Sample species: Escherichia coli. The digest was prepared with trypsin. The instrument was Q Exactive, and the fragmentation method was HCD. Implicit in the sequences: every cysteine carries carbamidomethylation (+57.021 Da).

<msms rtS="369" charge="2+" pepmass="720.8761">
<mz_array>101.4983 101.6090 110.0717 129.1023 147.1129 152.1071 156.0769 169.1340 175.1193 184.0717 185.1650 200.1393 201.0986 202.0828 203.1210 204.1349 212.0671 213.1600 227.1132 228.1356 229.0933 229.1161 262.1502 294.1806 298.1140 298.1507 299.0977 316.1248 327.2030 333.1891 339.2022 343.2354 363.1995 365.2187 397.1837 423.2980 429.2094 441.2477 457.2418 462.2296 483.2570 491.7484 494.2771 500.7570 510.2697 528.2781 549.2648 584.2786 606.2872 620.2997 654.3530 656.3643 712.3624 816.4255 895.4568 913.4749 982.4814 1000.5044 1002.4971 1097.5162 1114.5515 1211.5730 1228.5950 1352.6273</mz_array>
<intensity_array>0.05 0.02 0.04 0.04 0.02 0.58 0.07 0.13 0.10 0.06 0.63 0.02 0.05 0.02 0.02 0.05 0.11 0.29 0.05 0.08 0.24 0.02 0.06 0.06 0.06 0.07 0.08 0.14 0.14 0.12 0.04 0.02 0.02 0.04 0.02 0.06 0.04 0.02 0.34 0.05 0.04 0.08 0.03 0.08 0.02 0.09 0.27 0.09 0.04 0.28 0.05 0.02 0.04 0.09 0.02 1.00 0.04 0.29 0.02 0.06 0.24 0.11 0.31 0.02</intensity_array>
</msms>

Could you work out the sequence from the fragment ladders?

With a charge of 2+, the precursor at m/z 720.8761 amounts to 1439.738 Da as a neutral molecule.

y fragments, read from the C-terminus, starting with one water and one proton (19.018):
y1 175.1193: +156.1015 = R
y2 262.1502: +87.0309 = S
y3 333.1891: +71.0389 = A
y4 462.2296: +129.0405 = E
y5 549.2648: +87.0352 = S
y6 620.2997: +71.0349 = A
y 816.4255: +196.1258 = perhaps P + V (order unknown)
y 913.4749: +97.0494 = P
y 1000.5044: +87.0295 = S
y 1114.5515: +114.0471 = N
y 1228.5950: +114.0435 = N
Remainder from the last y ion to MH+: 212.15 = perhaps L/I + V (order unknown)

The b-ion series, read from the N-terminus, with a start of 1.007 (one proton):
b2 213.1600: +212.1527 = perhaps L/I + V (order unknown)
b3 327.2030: +114.0430 = N
b4 441.2477: +114.0447 = N
b5 528.2781: +87.0304 = S

So far the sequence reads (212.1527 Da)NNSP(196.1258 Da)ASEASR, with masses in place of the unread parts.

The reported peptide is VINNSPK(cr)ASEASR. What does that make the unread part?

- VI: calculated 212.152, observed 212.1527
- K(cr): calculated 196.121, observed 196.1258
Whole peptide: calculated 1439.737 Da, measured 1439.738.

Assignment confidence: secure, 99%
Peak annotations:
m/z 175.1193: y1
m/z 184.0717: internal NS-H2O
m/z 185.1650: a2
m/z 200.1393: internal IN-CO
m/z 201.0986: internal NN-CO
m/z 202.0828: internal NS
m/z 213.1600: b2
m/z 228.1356: internal IN
m/z 229.0933: internal NN
m/z 262.1502: y2
m/z 294.1806: internal PK(cr)
m/z 298.1140: internal NNS-H2O
m/z 316.1248: internal NNS
m/z 327.2030: b3
m/z 333.1891: y3
m/z 365.2187: internal PK(cr)A
m/z 429.2094: internal INNS
m/z 441.2477: b4
m/z 457.2418: y8++
m/z 462.2296: y4
m/z 491.7484: y9-H2O++
m/z 500.7570: y9++
m/z 510.2697: b5-H2O
m/z 528.2781: b5
m/z 549.2648: y5
m/z 606.2872: y11-NH3++
m/z 620.2997: y6
m/z 712.3624: p-NH3++
m/z 816.4255: y7
m/z 895.4568: y8-H2O
m/z 913.4749: y8
m/z 1000.5044: y9
m/z 1097.5162: y10-NH3
m/z 1114.5515: y10
m/z 1211.5730: y11-NH3
m/z 1228.5950: y11